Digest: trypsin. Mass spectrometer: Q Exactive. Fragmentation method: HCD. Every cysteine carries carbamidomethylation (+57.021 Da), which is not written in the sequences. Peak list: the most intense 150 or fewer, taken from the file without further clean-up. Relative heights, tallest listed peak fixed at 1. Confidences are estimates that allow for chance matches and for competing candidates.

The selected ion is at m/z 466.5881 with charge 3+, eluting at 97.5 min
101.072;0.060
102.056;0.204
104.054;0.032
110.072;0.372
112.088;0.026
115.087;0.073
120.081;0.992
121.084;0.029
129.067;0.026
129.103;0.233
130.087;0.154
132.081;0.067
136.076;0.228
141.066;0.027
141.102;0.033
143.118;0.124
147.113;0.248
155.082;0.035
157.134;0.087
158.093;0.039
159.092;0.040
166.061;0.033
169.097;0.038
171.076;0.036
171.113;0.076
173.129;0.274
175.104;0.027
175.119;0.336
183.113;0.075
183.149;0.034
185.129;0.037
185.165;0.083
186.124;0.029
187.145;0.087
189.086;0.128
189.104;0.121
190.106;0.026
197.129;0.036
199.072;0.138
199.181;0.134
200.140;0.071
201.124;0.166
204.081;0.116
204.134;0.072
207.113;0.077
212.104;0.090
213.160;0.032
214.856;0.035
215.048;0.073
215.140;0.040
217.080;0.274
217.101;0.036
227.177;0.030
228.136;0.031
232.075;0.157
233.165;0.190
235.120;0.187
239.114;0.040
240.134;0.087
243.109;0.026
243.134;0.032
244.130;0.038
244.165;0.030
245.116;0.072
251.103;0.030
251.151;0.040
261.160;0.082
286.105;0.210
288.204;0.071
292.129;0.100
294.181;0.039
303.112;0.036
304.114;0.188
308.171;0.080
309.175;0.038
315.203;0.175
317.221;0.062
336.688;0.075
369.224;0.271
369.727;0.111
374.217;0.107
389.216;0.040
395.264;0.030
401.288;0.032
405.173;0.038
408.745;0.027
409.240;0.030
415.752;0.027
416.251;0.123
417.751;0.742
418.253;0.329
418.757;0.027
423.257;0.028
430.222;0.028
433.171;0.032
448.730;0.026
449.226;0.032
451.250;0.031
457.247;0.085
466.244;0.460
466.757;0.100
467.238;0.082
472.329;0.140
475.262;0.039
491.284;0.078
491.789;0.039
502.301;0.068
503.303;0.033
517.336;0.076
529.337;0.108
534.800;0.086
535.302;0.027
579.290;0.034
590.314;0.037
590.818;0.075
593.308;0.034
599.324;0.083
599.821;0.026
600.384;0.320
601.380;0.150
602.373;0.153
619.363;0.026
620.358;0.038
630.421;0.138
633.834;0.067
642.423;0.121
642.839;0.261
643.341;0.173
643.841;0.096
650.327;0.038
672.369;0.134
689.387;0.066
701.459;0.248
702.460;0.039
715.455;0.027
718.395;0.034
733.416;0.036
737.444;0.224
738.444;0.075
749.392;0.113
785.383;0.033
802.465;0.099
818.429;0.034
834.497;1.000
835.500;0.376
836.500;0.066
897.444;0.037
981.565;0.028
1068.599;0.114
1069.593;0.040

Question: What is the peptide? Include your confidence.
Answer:
- ISESFPHQALLR (99%)

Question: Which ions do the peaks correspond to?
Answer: Imm-Q at 101.07, Imm-E at 102.06, Imm-H at 110.07, Imm-R-NH3 at 112.09, Imm-F at 120.08, Imm-F 13C at 121.08, internal-AL-CO at 157.13, y1-NH3 at 158.09, a2 at 173.13, y1 at 175.12, b2-H2O at 183.11, internal-AL at 185.13, internal-LL-CO at 199.18, b2 at 201.12, internal-LL at 227.18, internal-PH at 235.12, internal-SES-H2O at 286.11, y2 at 288.20, internal-SES at 304.11, y6^2+ at 369.22, y6^2+ 13C at 369.73, y3 at 401.29, y7-NH3^2+ at 409.24, y7^2+ at 417.75, y7^2+ 13C at 418.25, y7^2+ 13C2 at 418.76, y4 at 472.33, y8^2+ at 491.28, y8^2+ 13C at 491.79, y9^2+ at 534.80, y9^2+ 13C at 535.30, y10-H2O^2+ at 590.31, y10^2+ at 599.32, y10^2+ 13C at 599.82, y5 at 600.38, y11-H2O^2+ at 633.83, y11^2+ at 642.84, y11^2+ 13C at 643.34, y11^2+ 13C2 at 643.84, y6 at 737.44, y6 13C at 738.44, y7 at 834.50, y7 13C at 835.50, y7 13C2 at 836.50, y8 at 981.57, y9 at 1068.60, y9 13C at 1069.59
Looks chimeric with: SGFLITPAK/2 at m/z 467.27, with y1 at 147.11, b3 at 292.13, y3 at 315.20, y4 at 416.25, y5 at 529.34, y6 at 642.42